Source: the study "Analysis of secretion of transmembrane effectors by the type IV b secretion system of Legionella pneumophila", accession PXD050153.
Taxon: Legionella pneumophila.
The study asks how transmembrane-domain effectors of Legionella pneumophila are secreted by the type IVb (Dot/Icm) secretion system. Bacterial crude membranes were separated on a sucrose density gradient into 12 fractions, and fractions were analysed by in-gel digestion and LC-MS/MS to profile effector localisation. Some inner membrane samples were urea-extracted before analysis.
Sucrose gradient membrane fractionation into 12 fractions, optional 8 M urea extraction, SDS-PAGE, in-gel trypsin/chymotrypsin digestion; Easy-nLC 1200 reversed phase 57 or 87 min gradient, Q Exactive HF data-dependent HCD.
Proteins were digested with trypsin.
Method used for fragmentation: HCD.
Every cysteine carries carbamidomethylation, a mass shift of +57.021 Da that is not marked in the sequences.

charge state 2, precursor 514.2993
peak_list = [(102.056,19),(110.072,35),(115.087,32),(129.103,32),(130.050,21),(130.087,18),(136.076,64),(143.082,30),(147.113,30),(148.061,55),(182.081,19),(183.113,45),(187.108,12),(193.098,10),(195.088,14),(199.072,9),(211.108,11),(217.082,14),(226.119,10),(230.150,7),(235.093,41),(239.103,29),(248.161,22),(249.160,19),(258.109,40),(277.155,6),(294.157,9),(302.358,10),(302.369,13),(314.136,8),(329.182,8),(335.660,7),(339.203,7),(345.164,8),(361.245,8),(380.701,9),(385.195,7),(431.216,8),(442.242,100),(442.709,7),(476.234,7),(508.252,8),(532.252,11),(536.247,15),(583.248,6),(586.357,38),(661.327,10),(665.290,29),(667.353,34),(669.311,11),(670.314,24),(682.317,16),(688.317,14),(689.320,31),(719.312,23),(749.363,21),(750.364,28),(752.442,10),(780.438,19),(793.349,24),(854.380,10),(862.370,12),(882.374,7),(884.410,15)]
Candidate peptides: {"RAVDPQLTK": "98%"}
PTMs: none; Molecular formula: C44H78N14O14; Monoisotopic mass: 1026.5822 Da; Intensity explained: 25%; Cleavages seen: 4 of 8; Measured neutral mass: 1026.584 Da
Peak assignments: 129.103 is y1-H2O+, 130.087 is y1-NH3+, 147.113 is y1+, 230.150 is y2-H2O+, 248.161 is y2+, 339.203 is int PQL, 361.245 is y3+, 442.242 is b4+, 586.357 is y5+, 667.353 is b6+, 752.442 is a7+, 780.438 is b7+